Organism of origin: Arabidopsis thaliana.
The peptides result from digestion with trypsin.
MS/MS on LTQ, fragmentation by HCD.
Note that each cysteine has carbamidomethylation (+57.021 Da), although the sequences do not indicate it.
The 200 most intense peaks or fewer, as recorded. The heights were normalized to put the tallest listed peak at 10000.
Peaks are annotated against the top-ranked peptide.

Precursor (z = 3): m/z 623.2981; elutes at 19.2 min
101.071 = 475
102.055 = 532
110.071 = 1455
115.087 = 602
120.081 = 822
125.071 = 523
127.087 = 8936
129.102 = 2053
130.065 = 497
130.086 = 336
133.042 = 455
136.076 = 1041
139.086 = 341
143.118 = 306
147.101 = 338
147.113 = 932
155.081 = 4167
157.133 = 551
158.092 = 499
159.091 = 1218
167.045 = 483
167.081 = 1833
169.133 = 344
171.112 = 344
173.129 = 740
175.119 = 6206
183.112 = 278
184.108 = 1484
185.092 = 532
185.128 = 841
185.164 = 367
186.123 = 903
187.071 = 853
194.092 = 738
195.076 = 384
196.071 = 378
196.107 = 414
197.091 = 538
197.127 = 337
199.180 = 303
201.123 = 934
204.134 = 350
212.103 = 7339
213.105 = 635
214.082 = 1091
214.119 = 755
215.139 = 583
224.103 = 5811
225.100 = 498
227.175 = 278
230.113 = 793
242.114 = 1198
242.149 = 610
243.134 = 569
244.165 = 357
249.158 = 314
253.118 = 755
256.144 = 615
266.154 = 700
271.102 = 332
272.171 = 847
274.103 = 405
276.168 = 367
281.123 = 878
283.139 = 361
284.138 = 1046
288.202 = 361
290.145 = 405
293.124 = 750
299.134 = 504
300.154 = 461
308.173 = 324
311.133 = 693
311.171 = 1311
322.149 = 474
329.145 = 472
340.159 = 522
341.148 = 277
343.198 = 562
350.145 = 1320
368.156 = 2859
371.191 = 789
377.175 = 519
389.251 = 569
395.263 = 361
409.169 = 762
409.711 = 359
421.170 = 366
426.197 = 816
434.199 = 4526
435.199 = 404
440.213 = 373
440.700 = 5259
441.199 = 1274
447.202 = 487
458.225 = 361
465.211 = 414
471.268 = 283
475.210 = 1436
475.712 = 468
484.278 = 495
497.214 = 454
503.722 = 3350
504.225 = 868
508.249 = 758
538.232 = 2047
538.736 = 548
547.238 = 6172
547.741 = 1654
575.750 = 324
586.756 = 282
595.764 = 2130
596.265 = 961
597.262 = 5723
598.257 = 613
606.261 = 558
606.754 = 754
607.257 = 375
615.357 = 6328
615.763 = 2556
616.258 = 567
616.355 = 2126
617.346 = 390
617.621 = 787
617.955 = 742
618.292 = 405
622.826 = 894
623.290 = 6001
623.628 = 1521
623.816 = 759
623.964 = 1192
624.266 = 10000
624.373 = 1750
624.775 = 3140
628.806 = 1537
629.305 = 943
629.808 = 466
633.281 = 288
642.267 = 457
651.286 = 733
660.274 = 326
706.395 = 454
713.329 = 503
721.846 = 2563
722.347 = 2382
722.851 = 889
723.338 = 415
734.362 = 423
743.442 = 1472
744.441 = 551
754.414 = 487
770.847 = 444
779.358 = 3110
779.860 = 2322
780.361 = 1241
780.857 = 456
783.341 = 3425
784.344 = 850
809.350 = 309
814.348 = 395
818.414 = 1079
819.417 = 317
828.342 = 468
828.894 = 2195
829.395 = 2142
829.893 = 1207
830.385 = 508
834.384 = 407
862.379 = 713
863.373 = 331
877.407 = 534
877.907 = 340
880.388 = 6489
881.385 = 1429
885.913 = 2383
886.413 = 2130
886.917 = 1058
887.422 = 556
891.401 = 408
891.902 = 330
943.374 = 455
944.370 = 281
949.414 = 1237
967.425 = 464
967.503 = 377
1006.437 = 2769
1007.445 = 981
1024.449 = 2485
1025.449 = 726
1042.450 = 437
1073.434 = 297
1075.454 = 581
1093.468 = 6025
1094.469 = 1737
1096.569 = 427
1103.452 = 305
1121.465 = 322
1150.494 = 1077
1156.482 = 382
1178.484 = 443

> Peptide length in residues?
It contains 15 residues.

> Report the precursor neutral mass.
By the relation M = (m/z − 1.00728) × 3, M is 1866.872 Da.

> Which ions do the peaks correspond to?
175.119: y1 | 288.202: y2 | 389.251: y3 | 308.173: y5++ | 743.442: y6 | 1096.569: y9 | 628.806: y10++ | 721.846: y11++ | 779.358: y12++ | 828.894: y13++ | 885.913: y14++ | 212.103: b2 | 311.171: b3 | 426.197: b4 | 158.092: y1-NH3 | 186.123: y3-H2O++ | 713.329: y11-NH3++ | 770.847: y12-NH3++ | 877.407: y14-NH3++ | 194.092: b2-H2O | 195.076: b2-NH3 | 409.169: b4-NH3 | 184.108: a2 | 617.621: precursor-NH3+++ | 329.145: internal NVD | 102.055: Imm-E | 110.071: Imm-H | 133.042: Imm-C(cam) | 159.091: Imm-W | 213.105: b2 13C | 617.955: precursor-NH3+++ 13C | 618.292: precursor-NH3+++ 13C2 | 629.305: y10++ 13C | 629.808: y10++ 13C2 | 722.347: y11++ 13C | 722.851: y11++ 13C2 | 744.441: y6 13C | 779.860: y12++ 13C | 780.361: y12++ 13C2 | 780.857: y12++ 13C3 | 829.395: y13++ 13C | 829.893: y13++ 13C2 | 877.907: y14-NH3++ 13C | 886.413: y14++ 13C | 886.917: y14++ 13C2 | 887.422: y14++ 13C3

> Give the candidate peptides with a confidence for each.
1. PNVDWCESHKPETIR (very strong, 99%)

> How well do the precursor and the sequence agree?
The error is +2.2 ppm, given a calculated m/z of 623.2967.

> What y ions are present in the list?
y1, y2, y3, y5, y6, y9, y10, y11, y12, y13 and y14.

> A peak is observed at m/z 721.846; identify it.
The peak at m/z 721.846 comes from y11++, that is, the last 11 residues (WCESHKPETIR), charge 2+.

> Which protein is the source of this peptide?
Trifunctional UDP-glucose 4,6-dehydratase/UDP-4-keto-6-deoxy-D-glucose 3,5-epimerase/UDP-4-keto-L-rhamnose-reductase RHM2 (RHM2, Q9LPG6), residues 444 to 458; the same sequence is also encoded elsewhere (other genes: 1).